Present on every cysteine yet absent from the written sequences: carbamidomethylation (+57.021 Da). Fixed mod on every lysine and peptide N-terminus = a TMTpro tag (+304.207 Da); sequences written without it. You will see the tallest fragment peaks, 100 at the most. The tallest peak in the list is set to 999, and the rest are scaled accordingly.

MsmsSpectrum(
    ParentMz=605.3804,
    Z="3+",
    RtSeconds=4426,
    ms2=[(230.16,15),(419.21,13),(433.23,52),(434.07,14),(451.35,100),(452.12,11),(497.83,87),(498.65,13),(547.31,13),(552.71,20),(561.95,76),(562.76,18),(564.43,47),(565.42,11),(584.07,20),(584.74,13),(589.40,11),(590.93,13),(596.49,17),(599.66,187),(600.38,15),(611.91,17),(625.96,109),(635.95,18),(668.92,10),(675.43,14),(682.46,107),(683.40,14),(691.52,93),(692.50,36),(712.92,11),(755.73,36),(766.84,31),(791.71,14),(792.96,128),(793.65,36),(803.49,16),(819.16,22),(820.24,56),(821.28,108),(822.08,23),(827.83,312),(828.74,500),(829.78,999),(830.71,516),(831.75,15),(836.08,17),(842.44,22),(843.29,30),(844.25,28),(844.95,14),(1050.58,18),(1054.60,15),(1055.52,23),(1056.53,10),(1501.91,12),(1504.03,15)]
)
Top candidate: QKEQQLK
P(correct): 0.99
Lower-ranked matches: none found
Modified residues: only the fixed ones
Molecular formula: C62[13C]21H143N15[15N]6O22
Precursor error: -2.7 ppm
Backbone bonds with an ion: 5 of 6
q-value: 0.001
Measured neutral mass: 1813.119 Da
Annotation: [(451.35, "y1"), (497.83, "b3++"), (561.95, "b4++"), (564.43, "y2"), (565.42, "y2 iso1"), (599.66, "parent-H2O+++"), (625.96, "b5++"), (682.46, "b6++ or y6-H2O++"), (691.52, "y6++"), (692.50, "y3")]

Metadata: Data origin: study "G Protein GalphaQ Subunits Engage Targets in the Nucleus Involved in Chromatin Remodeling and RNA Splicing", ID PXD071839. The sample comes from Homo sapiens. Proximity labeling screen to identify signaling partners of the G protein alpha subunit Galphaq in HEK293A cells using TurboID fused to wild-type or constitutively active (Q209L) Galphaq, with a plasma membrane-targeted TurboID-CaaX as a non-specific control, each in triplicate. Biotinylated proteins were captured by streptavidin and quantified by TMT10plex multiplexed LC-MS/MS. Sample details: strain: HEK293A; material: cells; extract: streptavidin pulldown of biotinylated proteins; multiplexed conditions: Galphaq(Q209L)-TurboID, Galphaq(wild type)-TurboID, TurboID-CaaX control. Digest: trypsin. The instrument was Orbitrap Fusion, and the fragmentation method was CID. Expect fragment mass errors of up to 0.5 m/z.